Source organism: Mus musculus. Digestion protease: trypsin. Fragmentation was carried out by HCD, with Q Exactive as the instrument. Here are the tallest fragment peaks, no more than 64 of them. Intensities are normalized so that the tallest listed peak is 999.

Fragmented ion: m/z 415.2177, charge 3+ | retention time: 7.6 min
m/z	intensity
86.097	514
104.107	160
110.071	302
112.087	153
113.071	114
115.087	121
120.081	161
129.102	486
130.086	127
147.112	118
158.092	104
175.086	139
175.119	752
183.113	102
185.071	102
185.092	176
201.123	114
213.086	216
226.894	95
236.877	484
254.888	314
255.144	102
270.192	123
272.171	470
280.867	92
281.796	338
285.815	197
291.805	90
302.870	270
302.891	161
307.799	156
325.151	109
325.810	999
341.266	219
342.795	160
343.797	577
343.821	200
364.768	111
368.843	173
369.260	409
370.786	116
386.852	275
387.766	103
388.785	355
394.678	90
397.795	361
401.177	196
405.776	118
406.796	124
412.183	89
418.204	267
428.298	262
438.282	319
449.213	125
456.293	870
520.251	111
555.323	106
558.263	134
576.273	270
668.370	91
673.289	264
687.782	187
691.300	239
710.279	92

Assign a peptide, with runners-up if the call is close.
{"RLVSPDGTQDR": "99%"}

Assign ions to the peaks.
86.10 (imm L/I), 112.09 (imm R-NH3), 158.09 (y1-NH3), 175.12 (y1), 270.19 (b2), 341.27 (a3), 369.26 (b3), 394.68 (y7++), 401.18 (y3-NH3), 418.20 (y3), 428.30 (a4), 438.28 (b4-H2O), 456.29 (b4), 558.26 (y5-H2O), 576.27 (y5), 668.37 (b6), 673.29 (y6-H2O), 691.30 (y6)